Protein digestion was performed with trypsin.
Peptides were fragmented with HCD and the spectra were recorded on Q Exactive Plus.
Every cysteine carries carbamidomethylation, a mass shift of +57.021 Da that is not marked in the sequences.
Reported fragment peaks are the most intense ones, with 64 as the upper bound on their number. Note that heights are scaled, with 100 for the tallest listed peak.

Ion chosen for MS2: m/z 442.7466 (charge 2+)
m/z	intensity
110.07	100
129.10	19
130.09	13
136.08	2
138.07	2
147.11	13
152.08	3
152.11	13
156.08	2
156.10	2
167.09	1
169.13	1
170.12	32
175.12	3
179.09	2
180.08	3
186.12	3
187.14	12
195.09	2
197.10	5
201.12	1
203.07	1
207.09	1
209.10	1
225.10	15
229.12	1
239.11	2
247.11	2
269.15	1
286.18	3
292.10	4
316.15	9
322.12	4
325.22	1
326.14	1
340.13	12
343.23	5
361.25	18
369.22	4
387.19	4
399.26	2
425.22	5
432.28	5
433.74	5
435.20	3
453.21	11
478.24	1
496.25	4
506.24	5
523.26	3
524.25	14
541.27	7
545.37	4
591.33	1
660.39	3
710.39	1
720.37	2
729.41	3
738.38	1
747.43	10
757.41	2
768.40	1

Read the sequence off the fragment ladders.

The precursor sits at m/z 442.7466 with charge 2+, so the neutral mass is 883.479 Da.

Reading the y ions from the C-terminus, with water plus a proton (19.018) as the start:
y1 147.11: +128.09 = K
y? 361.25: +214.14 = a gap that fits L/I + T (order open)
y? 432.28: +71.03 = A
y? 545.37: +113.09 = L/I
y? 660.39: +115.02 = D
y? 747.43: +87.04 = S
From the last y ion up to MH+: 137.06 = H

b series, N-terminal residue first, counted from a proton (1.007):
b2 225.10: +224.09 = a gap that fits H + S (order open)
b3 340.13: +115.03 = D
b4 453.21: +113.08 = L/I
b5 524.25: +71.04 = A
b? 738.38: +214.13 = a gap that fits L/I + T (order open)
Interval from the last b ion to the full peptide (MH+ less H2O): 128.10 = K

Together the steps give HSDLA[214.13]K, with each open stretch written as its mass. Mass does not tell L from I, so L stands for either.

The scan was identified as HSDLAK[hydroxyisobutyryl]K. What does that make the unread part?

Gap 214.13 -> K[hydroxyisobutyryl] (214.132)
Its calculated mass is 883.476 Da, and the precursor gives 883.479.

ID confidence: 90%
Matched peaks:
- imm. H, 110.07
- y1-H2O, 129.10
- y1-NH3, 130.09
- y1, 147.11
- a2, 197.10
- int DL-CO, 201.12
- int SD, 203.07
- b2-H2O, 207.09
- b2, 225.10
- int DL, 229.12
- int AK[hydroxyisobutyryl], 286.18
- int SDL, 316.15
- b3-H2O, 322.12
- b3, 340.13
- y2-H2O, 343.23
- y2, 361.25
- int SDLA, 387.19
- int LAK[hydroxyisobutyryl], 399.26
- a4, 425.22
- y3, 432.28
- precursor-H2O²⁺, 433.74
- b4-H2O, 435.20
- b4, 453.21
- a5, 496.25
- b5-H2O, 506.24
- b5, 524.25
- y4, 545.37
- y5, 660.39
- a6, 710.39
- b6-H2O, 720.37
- y6-H2O, 729.41
- b6, 738.38
- y6, 747.43